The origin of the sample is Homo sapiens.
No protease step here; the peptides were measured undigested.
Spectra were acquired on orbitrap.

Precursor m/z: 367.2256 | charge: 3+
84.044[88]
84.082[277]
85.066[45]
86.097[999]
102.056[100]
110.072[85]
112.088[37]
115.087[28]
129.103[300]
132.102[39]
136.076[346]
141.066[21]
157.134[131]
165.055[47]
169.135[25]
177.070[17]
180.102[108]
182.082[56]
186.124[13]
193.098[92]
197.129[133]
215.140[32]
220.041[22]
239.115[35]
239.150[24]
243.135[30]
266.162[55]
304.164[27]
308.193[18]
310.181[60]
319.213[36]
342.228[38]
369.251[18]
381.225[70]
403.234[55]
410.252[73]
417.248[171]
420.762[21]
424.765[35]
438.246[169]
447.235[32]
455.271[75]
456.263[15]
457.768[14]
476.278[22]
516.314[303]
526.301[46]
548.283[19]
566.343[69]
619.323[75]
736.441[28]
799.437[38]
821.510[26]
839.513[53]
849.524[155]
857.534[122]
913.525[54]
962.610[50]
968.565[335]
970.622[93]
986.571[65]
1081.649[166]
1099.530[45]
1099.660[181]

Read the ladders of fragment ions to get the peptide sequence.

The neutral mass calculated from the precursor m/z 367.2256 and charge 3+ is 1098.655 Da.

The y series is read from the C-terminus and starts from water plus a proton (19.018):
y1 132.102: +113.084 = L/I
y3 417.248: +285.146 = possibly E + R, or V + W (order not shown)
y4 516.314: +99.066 = V
y(n) 857.534: +341.220 = an unread stretch
y(n) 970.622: +113.088 = L/I
Between the last y ion and the whole peptide (MH+): 129.04 = E

The b ladder begins at 1.007 (a proton) and is read from the N-terminus:
b2 243.135: +242.128 = possibly E + L/I, or K + N (order not shown)
b4 456.263: +213.128 = possibly G + R, or N + V (order not shown)
b(n) 839.513: +383.250 = an unread stretch
b(n) 968.565: +129.052 = E
(MH+ - H2O) less the final b ion: 113.09 = L/I

b 456.263 plus y 516.314 differs from the neutral mass plus two protons by 128.09 = K
b 839.513 plus y 417.248 differs from the neutral mass plus two protons by 156.09 = R

These singly charged ions give only part of the sequence: EL(213.128 Da)KVREL. Each L may be isoleucine.

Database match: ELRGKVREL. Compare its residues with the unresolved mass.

- RG: calculated 213.123, observed 213.128
Total: 1098.651 Da calculated, 1098.655 Da from the precursor.

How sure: very strong
Fragment annotation: 132.10 is y1, 417.25 is y3, 516.31 is y4, 857.53 is y7, 970.62 is y8, 243.14 is b2, 456.26 is b4, 839.51 is b7, 968.57 is b8, 420.76 is y7-NH3++, 381.23 is b3-H2O, 438.25 is b4-H2O, 566.34 is b5-H2O, 821.51 is b7-H2O, 476.28 is b8-NH3++, 102.06 is a1, 215.14 is a2, 1099.66 is precursor, 186.12 is int. GK, 342.23 is int. RGK, 84.04 is immonium E-H2O, 84.08 is immonium K-NH3, 86.10 is immonium L/I, 112.09 is immonium R-NH3